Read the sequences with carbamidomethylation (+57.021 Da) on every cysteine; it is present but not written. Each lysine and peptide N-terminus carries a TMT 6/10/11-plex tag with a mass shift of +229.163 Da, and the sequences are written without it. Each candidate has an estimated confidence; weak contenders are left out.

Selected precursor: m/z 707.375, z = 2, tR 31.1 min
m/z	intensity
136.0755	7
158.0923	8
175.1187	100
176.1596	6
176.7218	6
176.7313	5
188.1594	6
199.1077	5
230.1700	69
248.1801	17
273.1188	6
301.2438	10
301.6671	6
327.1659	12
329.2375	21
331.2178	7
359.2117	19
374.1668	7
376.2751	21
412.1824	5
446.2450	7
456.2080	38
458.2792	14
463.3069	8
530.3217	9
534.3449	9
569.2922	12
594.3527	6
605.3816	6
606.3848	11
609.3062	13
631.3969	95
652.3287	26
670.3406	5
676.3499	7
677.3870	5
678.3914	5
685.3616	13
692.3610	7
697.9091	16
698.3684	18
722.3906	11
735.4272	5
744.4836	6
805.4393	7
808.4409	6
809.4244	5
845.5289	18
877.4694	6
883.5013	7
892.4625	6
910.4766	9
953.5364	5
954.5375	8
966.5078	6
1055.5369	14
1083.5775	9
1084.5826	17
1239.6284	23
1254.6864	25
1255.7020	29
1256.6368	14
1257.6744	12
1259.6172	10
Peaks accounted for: imm Y = 136.0755; y1-NH3 = 158.0923; y1 = 175.1187; intact tag = 230.1700; y2-NH3 = 273.1188; a1 = 331.2178; b1 = 359.2117; y3-NH3 = 374.1668; b2 = 446.2450; b3 = 609.3062; y6 = 692.3610; prec-H2O^2 = 698.3684; b4 = 722.3906; y7 = 805.4393; b5 = 809.4244; b6-H2O = 892.4625; b6 = 910.4766; y9 = 1055.5369; b9 = 1239.6284
Proposed peptide: ESYISTLTDR - 0.99
Modifications: only the fixed ones | Molecular formula: C58[13C]4H101N14[15N]O22 | Theoretical neutral mass: 1412.7350 Da | Intensity explained: 37% | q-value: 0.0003 | Observed mass: 1412.735 Da

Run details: Sample from Oceanidesulfovibrio marinus. Sample conditions: run type: fraction series; strain: CS1; material: cells. The protein sample was treated with trypsin for digestion. Acquired on Q Exactive Plus with HCD.